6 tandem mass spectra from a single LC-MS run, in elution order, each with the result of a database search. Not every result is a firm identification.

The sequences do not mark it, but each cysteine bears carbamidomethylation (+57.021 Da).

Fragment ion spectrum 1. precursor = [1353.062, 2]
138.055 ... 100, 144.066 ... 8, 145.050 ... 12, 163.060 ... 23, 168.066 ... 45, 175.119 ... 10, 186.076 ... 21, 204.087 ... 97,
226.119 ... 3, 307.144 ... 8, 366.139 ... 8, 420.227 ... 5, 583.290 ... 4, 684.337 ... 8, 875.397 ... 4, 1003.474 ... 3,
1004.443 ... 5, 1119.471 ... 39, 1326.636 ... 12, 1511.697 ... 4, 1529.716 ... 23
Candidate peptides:
* EASQN[Glycan:HexNAc2Hex6]ITYICK (90%)
Calculated monoisotopic mass: 2704.1042 Da
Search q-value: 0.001
Protein match: Collagen type V alpha 2 chain (COL5A2, A0A9L0RVK7)
Precursor neutral mass: 2704.109 Da
Matched peaks: HexNAc fragment (138.055) | HexNAc (204.087) | HexNAc-2H2O (168.066) | Y1 (1529.716) | HexNAc-H2O (186.076) | Y0 (1326.636) | HexNAc fragment (144.066) | y5 (684.337) | y2 (307.144) | HexHexNAc (366.139) | y3 (420.227) | y4 (583.290) | b9-NH3 (1003.474)

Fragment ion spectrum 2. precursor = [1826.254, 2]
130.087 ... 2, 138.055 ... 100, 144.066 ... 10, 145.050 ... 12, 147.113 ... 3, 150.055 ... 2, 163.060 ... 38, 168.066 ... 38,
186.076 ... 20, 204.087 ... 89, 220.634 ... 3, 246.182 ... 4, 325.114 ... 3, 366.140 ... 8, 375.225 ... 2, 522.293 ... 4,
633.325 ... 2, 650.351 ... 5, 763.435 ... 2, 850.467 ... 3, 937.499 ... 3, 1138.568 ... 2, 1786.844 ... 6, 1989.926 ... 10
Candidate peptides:
* FSDGLESN[Glycan:HexNAc2Hex9]SSIQFEVK (90%)
Calculated monoisotopic mass: 3650.4763 Da
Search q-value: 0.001
Protein match: C4a anaphylatoxin (LOC100059239, A0A9L0R7H5)
Precursor neutral mass: 3650.493 Da
Matched peaks: HexNAc fragment (138.055) | HexNAc (204.087) | HexNAc-2H2O (168.066) | HexNAc-H2O (186.076) | Y1 (1989.926) | HexNAc fragment (144.066) | HexHexNAc (366.140) | Y0 (1786.844) | y5 (650.351) | y2 (246.182) | y4 (522.293) | y7 (850.467) | y1 (147.113) | y8 (937.499) | y1-NH3 (130.087) | y10 (1138.568) | y6 (763.435) | y3 (375.225) | y5-NH3 (633.325)

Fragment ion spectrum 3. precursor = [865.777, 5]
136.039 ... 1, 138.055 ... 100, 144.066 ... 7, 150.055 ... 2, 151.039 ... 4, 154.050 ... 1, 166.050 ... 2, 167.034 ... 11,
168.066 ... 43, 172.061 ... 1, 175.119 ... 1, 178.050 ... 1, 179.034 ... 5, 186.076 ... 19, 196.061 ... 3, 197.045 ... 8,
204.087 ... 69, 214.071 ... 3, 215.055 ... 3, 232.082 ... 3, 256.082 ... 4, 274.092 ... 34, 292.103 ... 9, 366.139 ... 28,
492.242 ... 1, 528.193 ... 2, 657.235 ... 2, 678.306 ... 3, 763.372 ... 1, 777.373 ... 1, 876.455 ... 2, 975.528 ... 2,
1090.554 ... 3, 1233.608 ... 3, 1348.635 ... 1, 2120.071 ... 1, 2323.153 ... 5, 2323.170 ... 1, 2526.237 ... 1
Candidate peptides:
* YKGTAGNALVDGASQLVGEN[Glycan:HexNAc4Hex5NeuAc2]R (90%)
Calculated monoisotopic mass: 4323.8382 Da
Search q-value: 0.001
Protein match: Fibrinogen beta chain (FGB, F6PH38)
Precursor neutral mass: 4323.849 Da
Matched peaks: HexNAc fragment (138.055) | HexNAc (204.087) | HexNAc-2H2O (168.066) | NeuAc-H2O (274.092) | HexHexNAc (366.139) | HexNAc-H2O (186.076) | NeuAc (292.103) | HexNAc fragment (144.066) | Y1 (2323.153) | b11 (1090.554) | HexHexNAcNeuAc (657.235) | Hex2HexNAc (528.193) | b9 (876.455) | b10 (975.528) | b8 (763.372) | Y0 (2120.071) | Y2 (2526.237) | y1 (175.119)

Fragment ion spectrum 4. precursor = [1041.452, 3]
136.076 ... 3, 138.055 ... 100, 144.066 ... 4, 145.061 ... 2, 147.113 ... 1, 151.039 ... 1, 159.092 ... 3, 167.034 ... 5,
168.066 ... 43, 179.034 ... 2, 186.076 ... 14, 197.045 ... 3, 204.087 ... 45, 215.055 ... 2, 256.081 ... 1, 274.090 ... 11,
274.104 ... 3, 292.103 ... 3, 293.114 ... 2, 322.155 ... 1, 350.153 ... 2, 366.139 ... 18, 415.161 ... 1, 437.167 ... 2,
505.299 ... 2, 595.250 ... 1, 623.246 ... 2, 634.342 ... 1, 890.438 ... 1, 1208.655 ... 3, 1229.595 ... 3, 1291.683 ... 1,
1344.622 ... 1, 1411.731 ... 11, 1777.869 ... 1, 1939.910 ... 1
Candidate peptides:
* IN[Glycan:HexNAc4Hex5NeuAc1]FSLETSLGK (90%)
Calculated monoisotopic mass: 3121.3219 Da
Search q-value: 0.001
Protein match: Complement C5 (C5, A0A9L0RMF3)
Precursor neutral mass: 3121.334 Da
Matched peaks: HexNAc fragment (138.055) | HexNAc (204.087) | HexNAc-2H2O (168.066) | HexHexNAc (366.139) | HexNAc-H2O (186.076) | Y1 (1411.731) | NeuAc-H2O (274.090) | HexNAc fragment (144.066) | NeuAc (292.103) | Y0 (1208.655) | y5 (505.299) | y6 (634.342) | y1 (147.113)

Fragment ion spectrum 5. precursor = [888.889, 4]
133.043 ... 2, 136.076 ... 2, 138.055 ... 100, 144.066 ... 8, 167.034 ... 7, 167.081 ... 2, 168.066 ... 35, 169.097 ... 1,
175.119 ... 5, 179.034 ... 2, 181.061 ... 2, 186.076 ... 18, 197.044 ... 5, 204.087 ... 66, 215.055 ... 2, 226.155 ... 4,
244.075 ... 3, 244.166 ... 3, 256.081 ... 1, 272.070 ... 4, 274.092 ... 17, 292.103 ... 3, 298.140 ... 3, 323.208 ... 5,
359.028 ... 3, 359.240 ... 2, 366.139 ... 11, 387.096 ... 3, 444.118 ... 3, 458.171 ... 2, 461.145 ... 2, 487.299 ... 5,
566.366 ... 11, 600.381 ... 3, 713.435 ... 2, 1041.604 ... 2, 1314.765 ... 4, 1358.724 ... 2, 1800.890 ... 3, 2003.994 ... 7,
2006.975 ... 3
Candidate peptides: no reliable match
Precursor neutral mass: 3551.527 Da

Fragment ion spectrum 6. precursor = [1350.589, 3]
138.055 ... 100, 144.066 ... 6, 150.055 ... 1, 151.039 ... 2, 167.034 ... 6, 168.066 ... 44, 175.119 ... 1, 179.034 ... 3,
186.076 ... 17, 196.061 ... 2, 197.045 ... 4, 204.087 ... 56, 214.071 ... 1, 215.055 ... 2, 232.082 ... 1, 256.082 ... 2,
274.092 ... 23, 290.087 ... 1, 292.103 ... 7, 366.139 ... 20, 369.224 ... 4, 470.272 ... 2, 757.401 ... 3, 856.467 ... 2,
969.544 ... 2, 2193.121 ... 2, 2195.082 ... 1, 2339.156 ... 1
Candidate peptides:
* FIN[Glycan:HexNAc4Hex5Fuc1NeuAc1]ETESTVIVTWTPPR (90%)
Calculated monoisotopic mass: 4048.7557 Da
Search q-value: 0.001
Protein match: Fibronectin (FN1, Q28377)
Precursor neutral mass: 4048.745 Da
Matched peaks: HexNAc fragment (138.055) | HexNAc (204.087) | HexNAc-2H2O (168.066) | NeuAc-H2O (274.092) | HexHexNAc (366.139) | HexNAc-H2O (186.076) | NeuAc (292.103) | HexNAc fragment (144.066) | y3 (369.224) | y6 (757.401) | Y1 (2193.121) | y7 (856.467) | y8 (969.544) | y4 (470.272) | y1 (175.119) | Y1+Fuc (2339.156)

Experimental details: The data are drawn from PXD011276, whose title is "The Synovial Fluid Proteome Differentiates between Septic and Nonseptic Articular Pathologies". Sampled organism(s): Equus caballus. Proteolysis: trypsin. Data were collected on Q Exactive.